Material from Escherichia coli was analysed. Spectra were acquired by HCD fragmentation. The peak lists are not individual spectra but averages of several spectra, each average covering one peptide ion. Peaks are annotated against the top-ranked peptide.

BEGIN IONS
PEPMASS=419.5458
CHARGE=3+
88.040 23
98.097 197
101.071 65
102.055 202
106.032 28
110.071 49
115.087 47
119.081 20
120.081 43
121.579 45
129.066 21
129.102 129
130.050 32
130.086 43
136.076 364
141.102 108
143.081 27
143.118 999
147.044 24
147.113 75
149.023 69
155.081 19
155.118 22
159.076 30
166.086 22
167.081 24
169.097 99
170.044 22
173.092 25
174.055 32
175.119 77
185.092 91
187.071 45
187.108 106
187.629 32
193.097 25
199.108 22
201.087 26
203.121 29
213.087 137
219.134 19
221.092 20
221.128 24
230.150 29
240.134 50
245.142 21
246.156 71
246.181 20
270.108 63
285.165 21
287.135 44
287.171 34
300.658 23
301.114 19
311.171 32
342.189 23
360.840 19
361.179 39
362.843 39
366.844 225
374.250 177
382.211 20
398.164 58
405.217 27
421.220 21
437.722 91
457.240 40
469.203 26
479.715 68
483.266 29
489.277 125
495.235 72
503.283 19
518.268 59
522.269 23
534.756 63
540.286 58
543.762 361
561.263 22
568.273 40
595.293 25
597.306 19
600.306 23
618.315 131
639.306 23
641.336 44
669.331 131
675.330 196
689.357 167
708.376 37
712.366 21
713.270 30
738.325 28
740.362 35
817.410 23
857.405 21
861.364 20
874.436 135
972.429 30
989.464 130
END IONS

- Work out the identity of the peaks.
  y1	147.113
y3	374.250
y3(2+)	187.629
y4	489.277
y4(2+)	245.142
y5	618.315
y6	689.357
y7	817.410
y8	874.436
y8(2+)	437.722
y9	989.464
y9(2+)	495.235
y10(2+)	543.762
y10(3+)	362.843
b5	568.273
b6	639.306
y1-18	129.102
y1-17	130.086
y5-18	600.306
y5-18(2+)	300.658
y8-17	857.405
y9-17	972.429
y10-18(2+)	534.756
a1	143.118
internal DA-28	159.076
internal AE-28	173.092
internal PD-28	185.092
internal DA	187.071
internal AE	201.087
internal PD	213.087
internal PDG	270.108
internal DGQ	301.114
internal PDGQ	398.164
internal PDGQA	469.203
imm. D	88.040
imm. Q	101.071
imm. E	102.055

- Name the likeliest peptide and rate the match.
    (cam)-IPDGQAEDARK: high